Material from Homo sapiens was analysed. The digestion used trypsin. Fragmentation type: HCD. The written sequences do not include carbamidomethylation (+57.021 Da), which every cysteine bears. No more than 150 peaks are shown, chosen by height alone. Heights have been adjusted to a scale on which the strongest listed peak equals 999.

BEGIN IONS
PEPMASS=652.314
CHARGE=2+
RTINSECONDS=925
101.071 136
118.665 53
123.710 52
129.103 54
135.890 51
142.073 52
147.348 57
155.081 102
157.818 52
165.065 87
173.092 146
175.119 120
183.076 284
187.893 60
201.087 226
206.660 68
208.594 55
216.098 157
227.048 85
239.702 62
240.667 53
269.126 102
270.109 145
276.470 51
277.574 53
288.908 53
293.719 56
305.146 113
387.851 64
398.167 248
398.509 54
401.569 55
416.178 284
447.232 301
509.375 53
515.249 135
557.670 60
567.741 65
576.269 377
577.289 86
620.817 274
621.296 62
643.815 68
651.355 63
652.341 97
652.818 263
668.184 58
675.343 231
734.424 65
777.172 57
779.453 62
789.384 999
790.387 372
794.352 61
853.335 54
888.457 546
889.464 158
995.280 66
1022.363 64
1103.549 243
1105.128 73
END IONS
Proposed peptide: (+42.01)-ASSQVNVEGQSR
Probability: 99%
PTMs: acetylation on the N-terminus
Elemental formula: C51H86N18O22
Calculated monoisotopic mass: 1302.6164 Da
Matched intensity: 62%
Organism: Homo sapiens
Peaks accounted for:
175.119 → y_1 +R
447.232 → y_4 +GQS
576.269 → y_5 +E
675.343 → y_6 +V
789.384 → y_7 +N
888.457 → y_8 +V
1103.549 → y_10 +SQ
201.087 → b_2 +(+42.01)-AS
416.178 → b_4 +SQ
515.249 → b_5 +V
183.076 → b_2-H2O
270.109 → b_3-H2O
398.167 → b_4-H2O
173.092 → a_2
216.098 → internal-SQ
101.071 → immonium Q
790.387 → y_7 iso1
889.464 → y_8 iso1